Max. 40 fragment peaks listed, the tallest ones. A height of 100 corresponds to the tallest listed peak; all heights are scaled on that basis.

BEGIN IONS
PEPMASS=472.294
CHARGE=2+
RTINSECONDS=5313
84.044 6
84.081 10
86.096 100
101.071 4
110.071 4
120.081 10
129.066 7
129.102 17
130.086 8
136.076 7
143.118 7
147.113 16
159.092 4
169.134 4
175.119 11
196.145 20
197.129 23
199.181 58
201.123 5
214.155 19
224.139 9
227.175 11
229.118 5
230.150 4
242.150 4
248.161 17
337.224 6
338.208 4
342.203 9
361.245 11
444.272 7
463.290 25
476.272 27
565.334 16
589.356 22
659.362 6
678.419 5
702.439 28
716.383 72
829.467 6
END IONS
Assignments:
- 84.044: imm Q-NH3
- 84.081: imm K-NH3
- 86.096: imm L/I
- 101.071: a1
- 129.102: y1-H2O
- 130.086: y1-NH3
- 147.113: y1
- 199.181: int. IL-CO
- 201.123: int. ID-CO
- 214.155: a2
- 224.139: b2-H2O
- 227.175: int. IL
- 229.118: int. ID
- 230.150: y2-H2O
- 242.150: b2
- 248.161: y2
- 337.224: b3-H2O
- 338.208: b3-NH3
- 342.203: int. LID
- 361.245: y3
- 463.290: prec-H2O++
- 476.272: y4
- 565.334: b5-H2O
- 589.356: y5
- 678.419: b6-H2O
- 702.439: y6
First choice: QILIDLTK, probability 0.99
Protein: Hexokinase HKDC1 (HKDC1, Q2TB90); Organism: Homo sapiens; Residues the ladder does not order: Q1-I2

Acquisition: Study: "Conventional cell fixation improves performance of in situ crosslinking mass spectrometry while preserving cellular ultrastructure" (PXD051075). The study covers Escherichia coli and Homo sapiens. Conditions of this sample: strain: A549; material: cells; treatment: no fixation; dose: 1 mM labeling reagent; time: 30 min labeling; medium: Ham's F-12K with 10% FBS. The enzyme used for digestion was trypsin. Recorded with HCD fragmentation (instrument: Orbitrap Eclipse).